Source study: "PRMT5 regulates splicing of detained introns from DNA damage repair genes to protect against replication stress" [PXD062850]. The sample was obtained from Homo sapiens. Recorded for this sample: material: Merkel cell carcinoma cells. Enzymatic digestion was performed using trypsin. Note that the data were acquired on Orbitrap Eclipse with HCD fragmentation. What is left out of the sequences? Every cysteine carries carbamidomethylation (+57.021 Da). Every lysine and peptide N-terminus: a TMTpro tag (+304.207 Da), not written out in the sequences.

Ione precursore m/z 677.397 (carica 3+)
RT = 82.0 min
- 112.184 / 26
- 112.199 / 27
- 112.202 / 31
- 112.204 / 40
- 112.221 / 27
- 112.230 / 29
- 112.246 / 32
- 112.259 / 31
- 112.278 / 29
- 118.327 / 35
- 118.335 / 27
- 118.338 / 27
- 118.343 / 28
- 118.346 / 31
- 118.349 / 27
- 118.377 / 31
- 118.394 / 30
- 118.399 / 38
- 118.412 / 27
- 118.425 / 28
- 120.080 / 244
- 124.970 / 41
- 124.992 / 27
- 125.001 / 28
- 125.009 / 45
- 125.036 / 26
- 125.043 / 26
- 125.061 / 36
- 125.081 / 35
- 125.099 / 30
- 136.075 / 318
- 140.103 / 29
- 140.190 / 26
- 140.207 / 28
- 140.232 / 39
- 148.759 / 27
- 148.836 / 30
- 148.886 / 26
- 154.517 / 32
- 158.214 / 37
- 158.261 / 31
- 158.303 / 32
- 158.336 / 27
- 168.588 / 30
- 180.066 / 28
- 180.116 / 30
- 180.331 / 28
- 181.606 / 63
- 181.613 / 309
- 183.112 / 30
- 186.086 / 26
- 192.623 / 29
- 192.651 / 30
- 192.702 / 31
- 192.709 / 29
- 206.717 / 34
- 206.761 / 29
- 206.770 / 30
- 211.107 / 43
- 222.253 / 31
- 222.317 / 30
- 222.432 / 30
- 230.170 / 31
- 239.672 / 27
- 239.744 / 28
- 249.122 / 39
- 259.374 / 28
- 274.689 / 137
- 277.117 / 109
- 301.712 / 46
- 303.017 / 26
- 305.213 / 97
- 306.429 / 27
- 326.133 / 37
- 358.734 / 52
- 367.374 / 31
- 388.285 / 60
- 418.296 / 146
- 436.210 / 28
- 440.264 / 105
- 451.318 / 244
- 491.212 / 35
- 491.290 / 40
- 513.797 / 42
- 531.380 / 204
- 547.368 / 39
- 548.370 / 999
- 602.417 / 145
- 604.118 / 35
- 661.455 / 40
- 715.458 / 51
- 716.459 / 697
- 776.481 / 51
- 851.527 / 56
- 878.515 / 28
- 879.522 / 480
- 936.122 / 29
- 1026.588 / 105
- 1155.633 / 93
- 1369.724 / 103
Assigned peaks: 451.318 -> y1; 548.370 -> y2; 274.689 -> y2++; 661.455 -> y3; 776.481 -> y4; 418.296 -> b1; 531.380 -> b2; 602.417 -> b3; 716.459 -> b4; 879.522 -> b5; 1026.588 -> b6; 1155.633 -> b7; 1369.724 -> b9; 851.527 -> a5; 186.086 -> int(AN); 249.122 -> int(FE-CO); 277.117 -> int(FE); 491.212 -> int(FEVD); 120.080 -> immonium F; 136.075 -> immonium Y; 305.213 -> whole tag
Putative peptide: LLANYFEVDIPK [very high, 99%]
Modifications: only the fixed ones
Calculated monoisotopic mass: 2029.1745 Da
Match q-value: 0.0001
Precursor neutral mass: 2029.169 Da
Order not shown by the fragments: none